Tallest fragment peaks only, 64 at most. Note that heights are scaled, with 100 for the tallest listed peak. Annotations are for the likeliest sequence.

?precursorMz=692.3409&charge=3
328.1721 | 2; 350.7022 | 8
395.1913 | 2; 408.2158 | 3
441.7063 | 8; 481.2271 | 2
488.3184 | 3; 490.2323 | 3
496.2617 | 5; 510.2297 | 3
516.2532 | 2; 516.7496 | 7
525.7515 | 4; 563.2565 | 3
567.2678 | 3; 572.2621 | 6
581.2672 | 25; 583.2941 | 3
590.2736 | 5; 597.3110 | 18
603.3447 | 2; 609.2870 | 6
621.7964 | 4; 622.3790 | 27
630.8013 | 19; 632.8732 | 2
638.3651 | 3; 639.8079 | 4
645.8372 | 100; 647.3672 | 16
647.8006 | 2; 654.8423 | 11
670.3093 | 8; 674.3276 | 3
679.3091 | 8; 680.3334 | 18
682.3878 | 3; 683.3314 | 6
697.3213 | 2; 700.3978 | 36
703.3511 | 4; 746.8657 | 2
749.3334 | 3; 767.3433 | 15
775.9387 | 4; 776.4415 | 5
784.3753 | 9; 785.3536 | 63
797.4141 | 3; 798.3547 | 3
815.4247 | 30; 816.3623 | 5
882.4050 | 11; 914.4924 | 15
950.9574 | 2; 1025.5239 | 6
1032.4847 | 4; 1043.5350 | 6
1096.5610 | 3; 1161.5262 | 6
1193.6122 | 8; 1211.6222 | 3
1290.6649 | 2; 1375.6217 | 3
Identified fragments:
488.3184: y_4+
603.3447: y_5+
700.3978: y_6+
350.7022: y_6++
815.4247: y_7+
408.2158: y_7++
914.4924: y_8+
1043.5350: y_9+
1211.6222: y_11+
654.8423: y_12++
703.3511: y_13++
746.8657: y_14++
328.1721: b_3+
496.2617: b_5+
583.2941: b_6+
767.3433: b_8+
481.2271: b_10++
1032.4847: b_11+
516.7496: b_11++
1161.5262: b_12+
581.2672: b_12++
630.8013: b_13++
1375.6217: b_14+
950.9574: b_19++
682.3878: y_6-H2O+
797.4141: y_7-H2O+
1025.5239: y_9-H2O+
1096.5610: y_10-H2O+
1193.6122: y_11-H2O+
597.3110: y_11-H2O++
1290.6649: y_12-H2O+
645.8372: y_12-H2O++
749.3334: b_8-H2O+
572.2621: b_12-H2O++
621.7964: b_13-H2O++
679.3091: b_14-H2O++
785.3536: b_16-H2O++
395.1913: int PPAE
609.2870: int PPAEVD
Sequences that fit:
1. RGNPASSN(-17.03)PPAEVDPDTVLR, leaning

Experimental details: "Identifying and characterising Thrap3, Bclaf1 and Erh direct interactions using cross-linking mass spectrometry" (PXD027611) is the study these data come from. Taxon: Mus musculus. Experimental condition: strain: mouse embryonic stem cells; material: nuclear extract; treatment: DSSO cross-linking; extract: anti-ARID1A immunoprecipitation, high-pH reversed-phase fractionated. The peptides come from proteins digested with trypsin. Instrument = Orbitrap Fusion Lumos; fragmentation = CID.